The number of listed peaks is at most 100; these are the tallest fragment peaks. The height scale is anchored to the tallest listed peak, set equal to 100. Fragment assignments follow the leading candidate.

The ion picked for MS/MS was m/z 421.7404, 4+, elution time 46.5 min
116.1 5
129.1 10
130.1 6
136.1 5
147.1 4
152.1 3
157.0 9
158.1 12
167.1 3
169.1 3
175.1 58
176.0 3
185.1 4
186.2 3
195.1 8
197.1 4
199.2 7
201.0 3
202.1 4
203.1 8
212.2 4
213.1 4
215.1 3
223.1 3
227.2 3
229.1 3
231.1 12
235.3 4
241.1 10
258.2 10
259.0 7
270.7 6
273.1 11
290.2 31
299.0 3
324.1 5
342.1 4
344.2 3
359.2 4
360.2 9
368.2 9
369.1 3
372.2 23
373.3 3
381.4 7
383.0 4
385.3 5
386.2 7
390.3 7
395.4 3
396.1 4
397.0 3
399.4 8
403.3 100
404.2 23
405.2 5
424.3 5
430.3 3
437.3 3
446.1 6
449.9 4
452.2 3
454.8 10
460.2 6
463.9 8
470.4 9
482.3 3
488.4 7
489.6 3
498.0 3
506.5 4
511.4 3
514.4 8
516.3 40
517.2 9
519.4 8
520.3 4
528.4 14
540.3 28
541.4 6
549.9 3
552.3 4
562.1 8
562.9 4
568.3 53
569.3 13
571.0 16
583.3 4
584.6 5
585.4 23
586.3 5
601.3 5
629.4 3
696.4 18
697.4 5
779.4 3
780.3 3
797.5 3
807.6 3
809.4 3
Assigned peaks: 175.1 is y1+ +R | 290.2 is y2+ +D | 403.3 is y3+ +L | 516.3 is y4+ +L | 629.4 is y5+ +L | 258.2 is b2+ +TR | 372.2 is b3+ +N | 568.3 is b5+ +PV | 696.4 is b6+ +K | 797.5 is b7+ +T | 463.9 is b8++ +E | 157.0 is y1-H2O+ | 158.1 is y1-NH3+ | 273.1 is y2-NH3+ | 241.1 is b2-NH3+ | 454.8 is b8-H2O++ | 344.2 is a3+ | 540.3 is a5+ | 528.4 is b9++ or y13+++ | 373.3 is b3+ 13C | 404.2 is y3+ 13C | 517.2 is y4+ 13C | 569.3 is b5+ 13C | 697.4 is b6+ 13C
Candidates, best first: {"TRNPVKTEELLLDR": "secure"}
Modifications: none; Elemental formula: C72H126N22O24; Mass error: +0.6 ppm; Bonds covered: 11 of 13; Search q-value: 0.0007

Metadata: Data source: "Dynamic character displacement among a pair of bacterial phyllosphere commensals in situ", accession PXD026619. Organisms in this study: Rhizobium sp. Leaf68 and Sphingomonas sp. Leaf257. Digestion protease: trypsin. Precursors were fragmented using HCD; instrument: Orbitrap Fusion. Low-resolution MS/MS; allow 0.5 m/z on fragment masses.